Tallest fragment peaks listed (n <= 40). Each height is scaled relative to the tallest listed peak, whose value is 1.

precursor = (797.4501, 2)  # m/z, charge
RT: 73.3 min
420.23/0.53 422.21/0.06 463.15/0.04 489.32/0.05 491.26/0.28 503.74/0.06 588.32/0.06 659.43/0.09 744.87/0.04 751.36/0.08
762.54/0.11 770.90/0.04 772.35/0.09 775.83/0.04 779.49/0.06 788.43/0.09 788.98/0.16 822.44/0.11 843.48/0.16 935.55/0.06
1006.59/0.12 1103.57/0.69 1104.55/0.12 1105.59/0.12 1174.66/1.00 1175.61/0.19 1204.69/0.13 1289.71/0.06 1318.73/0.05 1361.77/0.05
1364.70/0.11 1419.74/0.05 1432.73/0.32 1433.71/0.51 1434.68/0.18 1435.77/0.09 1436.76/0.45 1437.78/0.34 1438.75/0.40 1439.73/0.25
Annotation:
420.23,b1
463.15,a2
489.32,y4
491.26,b2
503.74,y9^2
659.43,b4
751.36,y6
772.35,b5
788.43,p-18^2
822.44,y7
843.48,b6
935.55,y8
1006.59,y9 or b7
1103.57,y10
1104.55,y10 iso1
1105.59,b8
1174.66,y11
1175.61,y11 iso1
1204.69,b9
1318.73,b10
1419.74,b11
Rank 1: (tmtpro)-DAPALAYVVNTR, 99%
Precursor error: +0.6 ppm | Bond coverage: 10 of 11 | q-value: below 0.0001 | From protein: Secreted subtilisin-like protease (KY5_1731, A0A291Q4X0) | Protein's organism: Streptomyces formicae | Neutral mass: 1592.886 Da | Residues whose order the peaks leave open: Y7-V8

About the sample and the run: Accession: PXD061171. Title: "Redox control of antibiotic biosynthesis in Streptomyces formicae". Taxonomy: Streptomyces formicae. Recorded for this sample: material: whole-cell biomass; medium: SFM agar; time: 5 days growth. Proteolysis: trypsin. The instrument in this experiment was Orbitrap Eclipse; ions were fragmented by CID. The fragment scans are low resolution (about ±0.5 m/z).